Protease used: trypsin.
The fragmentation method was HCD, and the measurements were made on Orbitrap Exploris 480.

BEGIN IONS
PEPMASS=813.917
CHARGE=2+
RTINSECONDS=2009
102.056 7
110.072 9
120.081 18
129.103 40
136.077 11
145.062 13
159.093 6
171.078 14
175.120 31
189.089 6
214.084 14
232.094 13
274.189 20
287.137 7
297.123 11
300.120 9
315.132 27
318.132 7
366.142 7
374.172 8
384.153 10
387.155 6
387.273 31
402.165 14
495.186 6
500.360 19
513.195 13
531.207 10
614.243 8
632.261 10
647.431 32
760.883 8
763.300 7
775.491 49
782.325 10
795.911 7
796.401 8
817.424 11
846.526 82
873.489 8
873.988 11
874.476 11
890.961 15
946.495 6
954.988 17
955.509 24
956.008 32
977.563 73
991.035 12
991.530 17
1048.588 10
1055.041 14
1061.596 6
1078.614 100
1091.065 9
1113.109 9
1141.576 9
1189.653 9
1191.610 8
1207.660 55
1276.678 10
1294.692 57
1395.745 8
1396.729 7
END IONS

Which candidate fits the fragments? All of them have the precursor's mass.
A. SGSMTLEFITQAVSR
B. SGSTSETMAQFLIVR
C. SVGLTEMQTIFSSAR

SGSTSETMAQFLIVR, candidate B.

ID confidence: almost certain, 99%
Labelled peaks: 175.120 y_1 | 274.189 y_2 | 387.273 y_3 | 500.360 y_4 | 647.431 y_5 | 775.491 y_6 | 846.526 y_7 | 977.563 y_8 | 1078.614 y_9 | 1207.660 y_10 | 1294.692 y_11 | 1395.745 y_12 | 145.062 b_2 | 232.094 b_3 | 1061.596 y_9-17 | 1189.653 y_10-18 | 1276.678 y_11-18 | 214.084 b_3-18 | 315.132 b_4-18 | 402.165 b_5-18 | 531.207 b_6-18 | 632.261 b_7-18 | 763.300 b_8-18 | 171.078 internal ST-18 | 189.089 internal ST | 300.120 internal TSE-18 | 318.132 internal TSE | 102.056 imm(E) | 120.081 imm(F)